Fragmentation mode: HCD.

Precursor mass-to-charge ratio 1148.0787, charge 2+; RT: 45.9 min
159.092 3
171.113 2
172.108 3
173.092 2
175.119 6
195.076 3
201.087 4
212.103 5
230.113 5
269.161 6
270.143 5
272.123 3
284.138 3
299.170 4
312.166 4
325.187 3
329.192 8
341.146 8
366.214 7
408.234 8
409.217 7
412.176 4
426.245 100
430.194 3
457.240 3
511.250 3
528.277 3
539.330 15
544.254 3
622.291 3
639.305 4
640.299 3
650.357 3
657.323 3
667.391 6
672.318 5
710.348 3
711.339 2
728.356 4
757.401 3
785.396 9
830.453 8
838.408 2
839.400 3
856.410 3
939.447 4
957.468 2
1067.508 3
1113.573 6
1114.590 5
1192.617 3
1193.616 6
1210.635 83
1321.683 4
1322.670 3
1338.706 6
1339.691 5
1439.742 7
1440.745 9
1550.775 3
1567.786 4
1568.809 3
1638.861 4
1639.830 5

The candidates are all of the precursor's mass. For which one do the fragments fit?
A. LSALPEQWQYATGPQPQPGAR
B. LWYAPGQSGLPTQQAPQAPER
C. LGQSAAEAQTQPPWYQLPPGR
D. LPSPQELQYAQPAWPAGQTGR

C, i.e. LGQSAAEAQTQPPWYQLPPGR. How many b and y ions does each candidate match? 1 for A, 1 for B, 20 for C and 1 for D.

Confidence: 99%
What each peak is:
- 175.119: y1
- 329.192: y3
- 426.245: y4
- 539.330: y5
- 667.391: y6
- 830.453: y7
- 1113.573: y9
- 1210.635: y10
- 1338.706: y11
- 1439.742: y12
- 1567.786: y13
- 1638.861: y14
- 171.113: b2
- 299.170: b3
- 457.240: b5
- 528.277: b6
- 657.323: b7
- 728.356: b8
- 856.410: b9
- 957.468: b10
- 312.166: y3-NH3
- 408.234: y4-H2O
- 409.217: y4-NH3
- 650.357: y6-NH3
- 1193.616: y10-NH3
- 1321.683: y11-NH3
- 1550.775: y13-NH3
- 511.250: b6-NH3
- 639.305: b7-H2O
- 640.299: b7-NH3
- 710.348: b8-H2O
- 711.339: b8-NH3
- 838.408: b9-H2O
- 839.400: b9-NH3
- 939.447: b10-H2O
- 1067.508: b11-H2O
- 173.092: internal AE-CO
- 201.087: internal AE
- 212.103: internal QT-H2O
- 230.113: internal QT
- 272.123: internal AAE
- 284.138: internal PW
- 430.194: internal EAQT
- 544.254: internal PPWY
- 672.318: internal PPWYQ
- 785.396: internal PPWYQL
- 159.092: imm W
- 1440.745: y12 iso1